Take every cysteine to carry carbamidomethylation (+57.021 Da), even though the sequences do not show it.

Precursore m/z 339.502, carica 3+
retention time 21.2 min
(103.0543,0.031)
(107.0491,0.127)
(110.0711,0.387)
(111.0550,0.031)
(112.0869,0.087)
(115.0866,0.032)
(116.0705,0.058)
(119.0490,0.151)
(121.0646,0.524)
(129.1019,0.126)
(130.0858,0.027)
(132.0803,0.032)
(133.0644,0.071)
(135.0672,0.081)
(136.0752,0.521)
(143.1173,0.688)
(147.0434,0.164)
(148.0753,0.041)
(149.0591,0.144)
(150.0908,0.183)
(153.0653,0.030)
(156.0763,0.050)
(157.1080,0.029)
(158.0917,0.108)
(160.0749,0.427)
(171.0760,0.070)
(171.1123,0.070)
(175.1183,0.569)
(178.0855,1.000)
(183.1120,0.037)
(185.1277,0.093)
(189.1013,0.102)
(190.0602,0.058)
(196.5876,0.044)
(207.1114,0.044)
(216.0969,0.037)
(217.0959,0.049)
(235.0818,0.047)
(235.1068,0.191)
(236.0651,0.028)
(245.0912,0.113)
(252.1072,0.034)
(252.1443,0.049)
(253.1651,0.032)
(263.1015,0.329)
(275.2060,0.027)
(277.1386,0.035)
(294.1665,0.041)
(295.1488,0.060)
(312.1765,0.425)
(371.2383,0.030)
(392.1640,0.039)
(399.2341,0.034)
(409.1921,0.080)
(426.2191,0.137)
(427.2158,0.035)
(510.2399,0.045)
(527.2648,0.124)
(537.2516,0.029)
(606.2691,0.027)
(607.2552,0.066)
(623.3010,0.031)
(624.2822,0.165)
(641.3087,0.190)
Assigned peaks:
175.1183  y1
312.1765  y2
426.2191  y3
527.2648  y4
641.3087  y5
263.1015  b2
157.1080  y1-H2O
158.0917  y1-NH3
294.1665  y2-H2O
295.1488  y2-NH3
409.1921  y3-NH3
510.2399  y4-NH3
623.3010  y5-H2O
624.2822  y5-NH3
245.0912  b2-H2O
178.0855  a1
235.1068  a2
143.1173  internal-GL-CO
171.1123  internal-GL
216.0969  internal-NT
252.1072  internal-NH
110.0711  imm H
112.0869  imm R-NH3
136.0752  imm Y
Match: (+42.01)-YGLNTNHR
Estimated probability: 65%
Could also be: nothing close

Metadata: The protein sample was treated with trypsin for digestion. For these measurements the instrument was Q Exactive and fragmentation was done by HCD.